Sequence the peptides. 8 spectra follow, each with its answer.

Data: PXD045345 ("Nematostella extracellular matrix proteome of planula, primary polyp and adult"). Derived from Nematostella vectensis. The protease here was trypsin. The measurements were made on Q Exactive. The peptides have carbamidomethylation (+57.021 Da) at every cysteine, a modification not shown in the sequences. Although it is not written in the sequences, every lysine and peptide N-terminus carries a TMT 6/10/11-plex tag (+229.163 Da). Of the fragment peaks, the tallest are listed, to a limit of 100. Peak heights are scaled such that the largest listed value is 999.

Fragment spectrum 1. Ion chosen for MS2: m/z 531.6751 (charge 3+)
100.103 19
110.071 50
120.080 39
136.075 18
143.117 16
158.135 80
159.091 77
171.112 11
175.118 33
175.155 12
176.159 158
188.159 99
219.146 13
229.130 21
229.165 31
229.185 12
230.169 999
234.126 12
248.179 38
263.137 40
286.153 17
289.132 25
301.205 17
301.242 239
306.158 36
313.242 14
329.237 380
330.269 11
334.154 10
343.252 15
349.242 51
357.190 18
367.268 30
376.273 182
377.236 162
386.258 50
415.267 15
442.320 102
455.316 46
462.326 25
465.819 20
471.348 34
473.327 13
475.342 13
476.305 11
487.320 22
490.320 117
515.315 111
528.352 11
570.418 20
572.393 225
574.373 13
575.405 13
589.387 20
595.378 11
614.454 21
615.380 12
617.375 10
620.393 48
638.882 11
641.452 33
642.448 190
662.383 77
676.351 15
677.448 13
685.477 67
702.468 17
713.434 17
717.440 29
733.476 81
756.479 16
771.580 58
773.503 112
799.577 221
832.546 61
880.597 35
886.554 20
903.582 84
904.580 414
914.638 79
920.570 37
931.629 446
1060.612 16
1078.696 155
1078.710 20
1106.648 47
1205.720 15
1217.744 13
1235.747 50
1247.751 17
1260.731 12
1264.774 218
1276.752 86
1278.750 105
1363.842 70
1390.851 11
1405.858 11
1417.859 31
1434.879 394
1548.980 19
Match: VWFPTKK
ID confidence: firm, 98%
Other contenders: none
Formula: C70[13C]12H128N13[15N]3O15 | Calculated mass: 1592.0059 Da | Taxon: Nematostella vectensis
Ions assigned: 120.080 -> imm. F; 159.091 -> imm. W; 230.169 -> whole tag; 301.242 -> a(1); 329.237 -> b(1); 367.268 -> y(2)²⁺; 376.273 -> y(1); 487.320 -> a(2); 515.315 -> b(2); 662.383 -> b(3); 931.629 -> y(4); 1078.696 -> y(5); 1217.744 -> b(6); 1247.751 -> y(6)-NH3; 1264.774 -> y(6)

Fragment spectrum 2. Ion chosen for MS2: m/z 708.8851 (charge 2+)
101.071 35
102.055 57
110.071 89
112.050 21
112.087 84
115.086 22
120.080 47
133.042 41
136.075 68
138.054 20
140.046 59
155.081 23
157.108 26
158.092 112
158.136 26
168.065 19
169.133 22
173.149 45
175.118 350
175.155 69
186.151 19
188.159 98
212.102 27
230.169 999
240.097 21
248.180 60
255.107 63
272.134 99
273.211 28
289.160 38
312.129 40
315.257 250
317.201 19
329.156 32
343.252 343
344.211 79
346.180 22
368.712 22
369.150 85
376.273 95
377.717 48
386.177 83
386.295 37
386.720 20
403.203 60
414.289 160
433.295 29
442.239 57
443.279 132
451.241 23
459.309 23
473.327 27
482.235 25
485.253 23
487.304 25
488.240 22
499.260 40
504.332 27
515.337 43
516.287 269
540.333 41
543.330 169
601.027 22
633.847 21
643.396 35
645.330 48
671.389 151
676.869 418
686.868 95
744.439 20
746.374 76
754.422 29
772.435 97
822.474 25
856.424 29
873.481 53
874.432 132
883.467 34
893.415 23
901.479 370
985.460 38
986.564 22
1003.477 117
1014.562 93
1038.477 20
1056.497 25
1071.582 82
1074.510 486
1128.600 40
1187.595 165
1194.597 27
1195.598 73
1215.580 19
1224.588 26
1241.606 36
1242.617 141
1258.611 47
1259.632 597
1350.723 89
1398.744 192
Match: LAEQTELGGNR
ID confidence: firm, 99%
Other contenders: none
Formula: C56[13C]4H102N17[15N]O21 | Calculated mass: 1415.7571 Da | Taxon: Nematostella vectensis
Ions assigned: 101.071 -> imm. Q; 102.055 -> imm. E; 112.087 -> imm. R-NH3; 157.108 -> y(1)-H2O; 158.092 -> y(1)-NH3; 175.118 -> y(1); 230.169 -> whole tag; 272.134 -> y(2)-NH3; 289.160 -> y(2); 315.257 -> a(1); 329.156 -> y(3)-NH3; 343.252 -> b(1); 346.180 -> y(3); 386.177 -> y(4)-NH3; 386.295 -> a(2); 403.203 -> y(4); 414.289 -> b(2); 499.260 -> y(5)-NH3; 515.337 -> a(3); 516.287 -> y(5); 543.330 -> b(3); 643.396 -> a(4); 645.330 -> y(6); 671.389 -> b(4); 744.439 -> a(5); 746.374 -> y(7); 754.422 -> b(5)-H2O; 772.435 -> b(5); 856.424 -> y(8)-H2O; 873.481 -> a(6); 874.432 -> y(8); 883.467 -> b(6)-H2O; 901.479 -> b(6); 985.460 -> y(9)-H2O; 986.564 -> a(7); 1003.477 -> y(9); 1014.562 -> b(7); 1056.497 -> y(10)-H2O; 1071.582 -> b(8); 1074.510 -> y(10); 1128.600 -> b(9)

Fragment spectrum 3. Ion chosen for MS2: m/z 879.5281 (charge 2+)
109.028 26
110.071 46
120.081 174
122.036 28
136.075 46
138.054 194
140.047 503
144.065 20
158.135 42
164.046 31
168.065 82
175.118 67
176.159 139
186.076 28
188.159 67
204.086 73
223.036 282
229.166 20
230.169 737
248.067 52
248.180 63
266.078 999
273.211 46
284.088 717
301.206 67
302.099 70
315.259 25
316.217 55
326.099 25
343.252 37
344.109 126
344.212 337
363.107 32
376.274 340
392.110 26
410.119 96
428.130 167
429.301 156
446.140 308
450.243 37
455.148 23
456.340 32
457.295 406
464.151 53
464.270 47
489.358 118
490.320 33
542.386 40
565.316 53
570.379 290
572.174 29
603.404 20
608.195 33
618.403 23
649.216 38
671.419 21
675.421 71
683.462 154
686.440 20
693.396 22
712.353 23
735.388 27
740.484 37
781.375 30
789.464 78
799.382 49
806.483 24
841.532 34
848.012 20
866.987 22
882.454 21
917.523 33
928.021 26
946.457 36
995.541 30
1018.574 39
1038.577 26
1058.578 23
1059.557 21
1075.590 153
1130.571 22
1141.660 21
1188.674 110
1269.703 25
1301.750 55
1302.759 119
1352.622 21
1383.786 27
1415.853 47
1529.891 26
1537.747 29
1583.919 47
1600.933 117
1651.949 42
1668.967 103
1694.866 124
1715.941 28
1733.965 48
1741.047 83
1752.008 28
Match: NIILGTQNGELK
ID confidence: firm, 99%
Other contenders: none
Formula: C72[13C]8H138N18[15N]2O23 | Calculated mass: 1757.0453 Da | Taxon: Nematostella vectensis
Ions assigned: 230.169 -> whole tag; 316.217 -> a(1); 344.212 -> b(1); 376.274 -> y(1); 429.301 -> a(2); 457.295 -> b(2); 489.358 -> y(2); 542.386 -> a(3); 570.379 -> b(3); 618.403 -> y(3); 675.421 -> y(4); 683.462 -> b(4); 740.484 -> b(5); 789.464 -> y(5); 841.532 -> b(6); 917.523 -> y(6); 1018.574 -> y(7); 1075.590 -> y(8); 1188.674 -> y(9); 1269.703 -> b(10); 1301.750 -> y(10)

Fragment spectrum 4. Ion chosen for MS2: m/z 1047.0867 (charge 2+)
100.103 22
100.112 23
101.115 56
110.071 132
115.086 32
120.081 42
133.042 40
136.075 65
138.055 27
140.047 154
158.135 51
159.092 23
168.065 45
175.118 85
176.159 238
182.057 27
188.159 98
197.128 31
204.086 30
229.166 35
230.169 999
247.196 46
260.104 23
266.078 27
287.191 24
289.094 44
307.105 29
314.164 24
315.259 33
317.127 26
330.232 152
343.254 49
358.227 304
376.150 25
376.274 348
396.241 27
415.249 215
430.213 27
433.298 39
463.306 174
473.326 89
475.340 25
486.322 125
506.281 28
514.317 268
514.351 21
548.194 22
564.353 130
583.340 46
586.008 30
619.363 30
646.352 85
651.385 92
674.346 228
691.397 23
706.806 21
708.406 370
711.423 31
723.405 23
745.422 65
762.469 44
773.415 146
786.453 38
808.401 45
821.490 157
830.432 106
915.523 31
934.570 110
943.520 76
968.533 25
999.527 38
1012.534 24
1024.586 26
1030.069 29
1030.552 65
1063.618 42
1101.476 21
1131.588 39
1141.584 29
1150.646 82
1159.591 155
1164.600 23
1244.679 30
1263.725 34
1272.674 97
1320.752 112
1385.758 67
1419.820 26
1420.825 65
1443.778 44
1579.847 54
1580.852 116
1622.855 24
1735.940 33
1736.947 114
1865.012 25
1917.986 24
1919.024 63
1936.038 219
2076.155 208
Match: QGVCVGLSEIIGSTSK
ID confidence: firm, 99%
Other contenders: none
Formula: C84[13C]8H159N21[15N]2O29S | Calculated mass: 2092.1604 Da | Taxon: Nematostella vectensis
Ions assigned: 133.042 -> imm. C(cam); 230.169 -> whole tag; 260.104 -> int(VC); 317.127 -> int(GVC); 330.232 -> a(1); 358.227 -> b(1); 376.274 -> y(1); 415.249 -> b(2); 430.213 -> int(CVGL); 463.306 -> y(2); 486.322 -> a(3); 514.317 -> b(3); 564.353 -> y(3); 646.352 -> a(4); 651.385 -> y(4); 674.346 -> b(4); 708.406 -> y(5); 745.422 -> a(5); 773.415 -> b(5); 821.490 -> y(6); 830.432 -> b(6); 915.523 -> a(7); 934.570 -> y(7); 943.520 -> b(7); 1012.534 -> b(8)-H2O; 1030.552 -> b(8); 1063.618 -> y(8); 1141.584 -> b(9)-H2O; 1150.646 -> y(9); 1159.591 -> b(9); 1244.679 -> a(10); 1263.725 -> y(10); 1272.674 -> b(10); 1320.752 -> y(11); 1385.758 -> b(11); 1419.820 -> y(12); 1579.847 -> y(13); 1735.940 -> y(15)

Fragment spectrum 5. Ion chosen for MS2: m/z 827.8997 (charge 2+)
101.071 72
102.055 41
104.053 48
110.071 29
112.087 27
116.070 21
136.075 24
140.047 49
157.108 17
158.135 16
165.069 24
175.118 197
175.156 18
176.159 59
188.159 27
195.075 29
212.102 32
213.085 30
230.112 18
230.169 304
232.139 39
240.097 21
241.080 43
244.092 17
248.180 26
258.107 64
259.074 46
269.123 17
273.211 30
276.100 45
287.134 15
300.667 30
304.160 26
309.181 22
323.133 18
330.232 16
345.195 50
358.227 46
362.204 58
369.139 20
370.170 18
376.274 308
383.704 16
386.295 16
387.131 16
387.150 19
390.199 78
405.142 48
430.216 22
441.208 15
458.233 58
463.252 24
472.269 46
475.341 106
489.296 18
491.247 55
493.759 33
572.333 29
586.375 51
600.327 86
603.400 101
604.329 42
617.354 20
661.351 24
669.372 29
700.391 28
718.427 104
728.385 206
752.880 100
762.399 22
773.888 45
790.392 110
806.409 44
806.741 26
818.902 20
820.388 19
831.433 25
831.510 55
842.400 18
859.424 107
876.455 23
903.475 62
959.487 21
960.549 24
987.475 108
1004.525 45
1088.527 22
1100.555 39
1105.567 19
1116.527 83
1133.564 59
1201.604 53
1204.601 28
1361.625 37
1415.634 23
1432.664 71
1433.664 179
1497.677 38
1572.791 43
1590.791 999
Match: CTLGEITEAM[Oxidation]ER
ID confidence: firm, 99%
Other contenders: none
Formula: C64[13C]4H116N17[15N]O25S2 | Calculated mass: 1653.7905 Da | Taxon: Nematostella vectensis
Ions assigned: 102.055 -> imm. E; 104.053 -> imm. M; 112.087 -> imm. R-NH3; 157.108 -> y(1)-H2O; 175.118 -> y(1); 230.169 -> whole tag; 287.134 -> y(2)-NH3; 304.160 -> y(2); 362.204 -> a(1); 390.199 -> b(1); 458.233 -> y(4)-CH4SO; 463.252 -> a(2); 491.247 -> b(2); 604.329 -> b(3); 661.351 -> b(4); 762.399 -> a(5); 790.392 -> b(5); 903.475 -> b(6); 987.475 -> y(9)-CH4SO; 1004.525 -> b(7); 1100.555 -> y(10)-CH4SO; 1105.567 -> a(8); 1133.564 -> b(8); 1201.604 -> y(11)-CH4SO; 1204.601 -> b(9)

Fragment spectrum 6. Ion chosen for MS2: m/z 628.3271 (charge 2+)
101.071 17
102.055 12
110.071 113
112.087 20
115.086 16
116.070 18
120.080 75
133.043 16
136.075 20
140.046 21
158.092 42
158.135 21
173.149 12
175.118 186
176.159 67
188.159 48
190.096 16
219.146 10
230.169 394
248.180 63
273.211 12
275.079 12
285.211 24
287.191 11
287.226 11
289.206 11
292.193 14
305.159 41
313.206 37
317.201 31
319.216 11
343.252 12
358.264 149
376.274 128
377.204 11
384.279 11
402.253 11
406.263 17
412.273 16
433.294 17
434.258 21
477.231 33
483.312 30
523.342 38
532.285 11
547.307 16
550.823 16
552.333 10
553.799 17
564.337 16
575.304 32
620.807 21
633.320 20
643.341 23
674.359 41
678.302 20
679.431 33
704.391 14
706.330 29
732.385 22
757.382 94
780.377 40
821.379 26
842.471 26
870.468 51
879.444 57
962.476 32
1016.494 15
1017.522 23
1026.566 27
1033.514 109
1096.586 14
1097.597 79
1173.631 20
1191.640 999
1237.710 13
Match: M[Oxidation]VACNIFR
ID confidence: good, 90%
Other contenders: none
Formula: C51[13C]4H91N14[15N]O14S2 | Calculated mass: 1254.6416 Da | Taxon: Nematostella vectensis
Ions assigned: 112.087 -> imm. R-NH3; 120.080 -> imm. F; 133.043 -> imm. C(cam); 158.092 -> y(1)-NH3; 175.118 -> y(1); 230.169 -> whole tag; 305.159 -> y(2)-NH3; 377.204 -> b(1); 412.273 -> b(2)-CH4SO; 483.312 -> b(3)-CH4SO; 532.285 -> y(4)-NH3; 547.307 -> b(3); 643.341 -> b(4)-CH4SO; 757.382 -> b(5)-CH4SO; 780.377 -> y(6); 821.379 -> b(5); 870.468 -> b(6)-CH4SO; 879.444 -> y(7)

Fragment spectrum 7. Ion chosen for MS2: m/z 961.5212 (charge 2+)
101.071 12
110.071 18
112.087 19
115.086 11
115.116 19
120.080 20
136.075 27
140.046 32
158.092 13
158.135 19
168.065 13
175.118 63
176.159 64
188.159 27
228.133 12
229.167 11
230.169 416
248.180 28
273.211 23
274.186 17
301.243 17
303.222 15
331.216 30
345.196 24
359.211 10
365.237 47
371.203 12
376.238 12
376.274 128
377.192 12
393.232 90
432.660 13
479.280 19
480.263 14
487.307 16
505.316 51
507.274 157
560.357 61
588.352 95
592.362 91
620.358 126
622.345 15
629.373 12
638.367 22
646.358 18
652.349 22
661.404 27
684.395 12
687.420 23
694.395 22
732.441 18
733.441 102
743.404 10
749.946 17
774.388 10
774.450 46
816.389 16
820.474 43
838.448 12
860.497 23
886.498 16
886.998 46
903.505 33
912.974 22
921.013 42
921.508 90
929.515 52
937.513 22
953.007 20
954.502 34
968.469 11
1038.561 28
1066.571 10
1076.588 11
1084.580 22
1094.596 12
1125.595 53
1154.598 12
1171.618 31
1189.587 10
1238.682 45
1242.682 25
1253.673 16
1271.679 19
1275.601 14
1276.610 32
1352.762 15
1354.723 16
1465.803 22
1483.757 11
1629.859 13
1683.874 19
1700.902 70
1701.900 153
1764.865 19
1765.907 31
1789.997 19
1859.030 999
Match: YNILSTYSVM[Oxidation]EK
ID confidence: firm, 99%
Other contenders: none
Formula: C81[13C]8H142N16[15N]2O26S | Calculated mass: 1921.0272 Da
Ions assigned: 136.075 -> imm. Y; 230.169 -> whole tag; 365.237 -> a(1); 376.274 -> y(1); 393.232 -> b(1); 479.280 -> a(2); 487.307 -> y(2)-H2O; 505.316 -> y(2); 507.274 -> b(2); 588.352 -> y(3)-CH4SO; 592.362 -> a(3); 620.358 -> b(3); 652.349 -> y(3); 687.420 -> y(4)-CH4SO; 733.441 -> b(4); 774.450 -> y(5)-CH4SO; 820.474 -> b(5); 838.448 -> y(5); 903.505 -> b(6)-H2O; 929.515 -> precursor-CH4SO²⁺; 937.513 -> y(6)-CH4SO; 953.007 -> precursor-NH3²⁺; 1038.561 -> y(7)-CH4SO; 1066.571 -> b(7)-H2O; 1084.580 -> b(7); 1125.595 -> y(8)-CH4SO; 1154.598 -> b(8)-NH3; 1171.618 -> b(8); 1189.587 -> y(8); 1238.682 -> y(9)-CH4SO; 1465.803 -> y(11)-CH4SO

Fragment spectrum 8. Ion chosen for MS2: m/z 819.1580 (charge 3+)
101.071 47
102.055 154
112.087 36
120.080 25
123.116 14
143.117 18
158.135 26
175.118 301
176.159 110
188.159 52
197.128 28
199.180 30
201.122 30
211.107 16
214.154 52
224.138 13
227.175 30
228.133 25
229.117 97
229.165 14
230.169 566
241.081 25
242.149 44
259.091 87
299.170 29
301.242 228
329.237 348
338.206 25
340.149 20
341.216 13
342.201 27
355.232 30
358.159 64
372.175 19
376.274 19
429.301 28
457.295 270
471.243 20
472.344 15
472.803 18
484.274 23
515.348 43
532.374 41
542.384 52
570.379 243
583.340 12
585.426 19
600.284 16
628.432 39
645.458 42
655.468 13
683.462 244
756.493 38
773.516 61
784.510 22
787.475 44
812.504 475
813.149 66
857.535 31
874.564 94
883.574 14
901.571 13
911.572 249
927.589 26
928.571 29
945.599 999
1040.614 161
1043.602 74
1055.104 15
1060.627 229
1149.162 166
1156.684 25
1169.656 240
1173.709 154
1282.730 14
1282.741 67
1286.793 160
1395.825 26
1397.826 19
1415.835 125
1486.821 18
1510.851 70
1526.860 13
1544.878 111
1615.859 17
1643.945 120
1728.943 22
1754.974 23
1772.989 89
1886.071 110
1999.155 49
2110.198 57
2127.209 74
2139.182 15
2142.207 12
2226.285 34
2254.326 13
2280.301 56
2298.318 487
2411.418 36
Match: VQLLEVEELIDATQLKR
ID confidence: firm, 99%
Other contenders: none
Formula: C104[13C]8H193N25[15N]2O33 | Calculated mass: 2454.4463 Da | Taxon: Nematostella vectensis
Ions assigned: 101.071 -> imm. Q; 102.055 -> imm. E; 112.087 -> imm. R-NH3; 175.118 -> y(1); 199.180 -> int(LL-CO); 201.122 -> int(EV-CO); 211.107 -> int(EV-H2O); 214.154 -> int(QL-CO); 227.175 -> int(LL); 229.117 -> int(EV); 230.169 -> whole tag; 241.081 -> int(EE-H2O); 242.149 -> int(QL); 259.091 -> int(EE); 301.242 -> a(1); 329.237 -> b(1); 340.149 -> int(EVE-H2O); 342.201 -> int(LEV); 355.232 -> int(QLL); 358.159 -> int(EVE); 372.175 -> int(EEL); 429.301 -> a(2); 457.295 -> b(2); 471.243 -> int(LEVE); 484.274 -> int(QLLE); 515.348 -> y(2)-NH3; 532.374 -> y(2); 542.384 -> a(3); 570.379 -> b(3); 628.432 -> y(3)-NH3; 645.458 -> y(3); 655.468 -> a(4); 683.462 -> b(4); 756.493 -> y(4)-NH3; 773.516 -> y(4); 784.510 -> a(5); 812.504 -> b(5); 813.149 -> precursor-H2O³⁺; 857.535 -> y(5)-NH3; 874.564 -> y(5); 883.574 -> a(6); 911.572 -> b(6); 927.589 -> y(6)-H2O; 928.571 -> y(6)-NH3; 945.599 -> y(6); 1040.614 -> b(7); 1043.602 -> y(7)-NH3; 1055.104 -> y(16)-H2O²⁺; 1060.627 -> y(7); 1156.684 -> y(8)-NH3; 1169.656 -> b(8); 1173.709 -> y(8); 1282.741 -> b(9); 1286.793 -> y(9); 1395.825 -> b(10); 1397.826 -> y(10)-H2O; 1415.835 -> y(10); 1510.851 -> b(11); 1526.860 -> y(11)-H2O; 1544.878 -> y(11); 1643.945 -> y(12); 1754.974 -> y(13)-H2O; 1772.989 -> y(13); 1886.071 -> y(14); 1999.155 -> y(15); 2110.198 -> y(16)-NH3; 2127.209 -> y(16)